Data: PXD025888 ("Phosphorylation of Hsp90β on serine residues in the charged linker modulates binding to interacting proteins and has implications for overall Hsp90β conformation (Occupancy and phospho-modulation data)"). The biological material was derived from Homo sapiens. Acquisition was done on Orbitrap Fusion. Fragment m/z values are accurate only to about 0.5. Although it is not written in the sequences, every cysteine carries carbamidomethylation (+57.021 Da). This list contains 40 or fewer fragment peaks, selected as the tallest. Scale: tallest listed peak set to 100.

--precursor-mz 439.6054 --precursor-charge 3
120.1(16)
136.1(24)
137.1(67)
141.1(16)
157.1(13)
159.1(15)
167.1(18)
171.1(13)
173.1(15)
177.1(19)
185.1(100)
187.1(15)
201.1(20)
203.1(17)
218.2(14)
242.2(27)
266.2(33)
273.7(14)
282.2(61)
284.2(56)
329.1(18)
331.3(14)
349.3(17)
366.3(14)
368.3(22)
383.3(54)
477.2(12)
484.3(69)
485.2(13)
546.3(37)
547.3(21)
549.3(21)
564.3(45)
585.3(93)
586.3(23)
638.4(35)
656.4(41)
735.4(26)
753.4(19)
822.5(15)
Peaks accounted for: 185.1 (y1), 284.2 (y2), 383.3 (y3), 484.3 (y4), 585.3 (y5), 656.4 (y6), 329.1 (y6²⁺), 753.4 (y7), 349.3 (b3), 477.2 (b4), 564.3 (b5), 167.1 (y1-H2O), 266.2 (y2-H2O), 735.4 (y7-H2O), 368.3 (y7-H2O²⁺), 822.5 (y8-H2O), 218.2 (b2-H2O), 546.3 (b5-H2O), 331.3 (b3-H2O or b6²⁺), 485.2 (y4 13C), 586.3 (y5 13C)
Proposed sequence: K(+8.01)VLQSPATTVVR(+10.01), probability 99%
Elemental formula: C45[13C]12H103N11[15N]6O17
Calculated monoisotopic mass: 1315.7943 Da
Mass error: +0.1 ppm
Matched intensity: 63%
Backbone bonds with an ion: 9 of 11
Precursor neutral mass: 1315.794 Da
Residues whose order the peaks leave open: K1-L3